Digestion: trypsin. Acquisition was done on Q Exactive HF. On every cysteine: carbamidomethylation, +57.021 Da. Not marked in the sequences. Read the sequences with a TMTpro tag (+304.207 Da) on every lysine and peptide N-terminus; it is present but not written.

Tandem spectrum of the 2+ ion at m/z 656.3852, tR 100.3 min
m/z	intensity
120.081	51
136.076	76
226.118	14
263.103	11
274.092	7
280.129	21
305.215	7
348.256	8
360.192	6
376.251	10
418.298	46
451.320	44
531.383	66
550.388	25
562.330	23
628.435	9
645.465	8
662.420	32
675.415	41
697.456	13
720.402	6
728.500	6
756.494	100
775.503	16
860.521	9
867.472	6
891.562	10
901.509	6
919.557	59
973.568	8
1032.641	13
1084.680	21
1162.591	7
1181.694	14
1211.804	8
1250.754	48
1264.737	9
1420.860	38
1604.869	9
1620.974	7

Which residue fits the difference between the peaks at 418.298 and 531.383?
That is a gap of 113.085, so it matches leucine or isoleucine (L/I) (residue mass 113.084).

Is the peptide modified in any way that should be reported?
No.

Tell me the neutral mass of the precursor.
Evaluating 2 × (m/z − 1.00728) gives 1310.756 Da.

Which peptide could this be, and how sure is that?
{"ILPQYIFN": "confident, 99%"}

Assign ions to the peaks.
{"120.081": "Imm-F", "136.076": "Imm-Y", "226.118": "PQ internal", "263.103": "y2-NH3", "280.129": "y2", "305.215": "intact tag", "418.298": "b1", "531.383": "b2", "628.435": "b3", "728.500": "a4", "756.494": "b4", "891.562": "a5", "919.557": "b5", "1032.641": "b6"}

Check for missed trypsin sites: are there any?
No, none.

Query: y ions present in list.
y2.

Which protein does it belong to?
Eukaryotic translation initiation factor 5B (Eif5b, B2GUV7), residues 1092 to 1099 (shared; other genes: 2).